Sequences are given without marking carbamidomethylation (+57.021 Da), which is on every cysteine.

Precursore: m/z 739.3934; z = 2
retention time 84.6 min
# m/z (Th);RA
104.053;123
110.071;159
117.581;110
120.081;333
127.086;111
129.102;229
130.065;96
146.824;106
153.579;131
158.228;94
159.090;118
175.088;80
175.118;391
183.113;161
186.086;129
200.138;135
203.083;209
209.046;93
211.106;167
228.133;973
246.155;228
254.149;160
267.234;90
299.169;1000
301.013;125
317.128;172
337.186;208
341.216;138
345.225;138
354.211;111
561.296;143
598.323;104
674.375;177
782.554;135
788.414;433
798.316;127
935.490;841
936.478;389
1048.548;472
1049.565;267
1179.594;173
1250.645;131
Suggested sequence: LNAMLFNLSEVAR
Estimated probability: 99%
Next best: none in contention
Mods: none | Elemental formula: C65H108N18O19S | Theoretical neutral mass: 1476.7759 Da | Error: -2.5 ppm | Protein: Uncharacterized protein (NITMOv2_4505, A0A0K2GJ28) | Residues: 404-416 | Measured neutral mass: 1476.772 Da | Stretches of unproven order: L1-N2, M4-L5, S9-E10
Annotation:
175.12	y1 +R
246.16	y2 +A
345.23	y3 +V
561.30	y5 +SE
674.38	y6 +L
788.41	y7 +N
935.49	y8 +F
1250.65	y11 +AML
228.13	b2 +LN
299.17	b3 +A
211.11	b2-NH3
200.14	a2
175.09	AM-CO internal
186.09	NA internal
203.08	AM internal
317.13	NAM internal
104.05	immonium M
120.08	immonium F

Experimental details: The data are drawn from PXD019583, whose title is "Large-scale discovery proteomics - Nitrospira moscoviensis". The sample material stems from Nitrospira moscoviensis. Conditions of this sample: run type: fraction series; strain: M-1; genome: NZ_CP011801.1; material: cells; medium: NOB mineral salts medium with nitrite; setting: membrane bioreactor, steady state; extract: soluble protein fraction, high pH reversed-phase fractionated; fraction: high pH fraction 7. Peptides were produced with trypsin as the protease. The mass spectrometer was Q Exactive.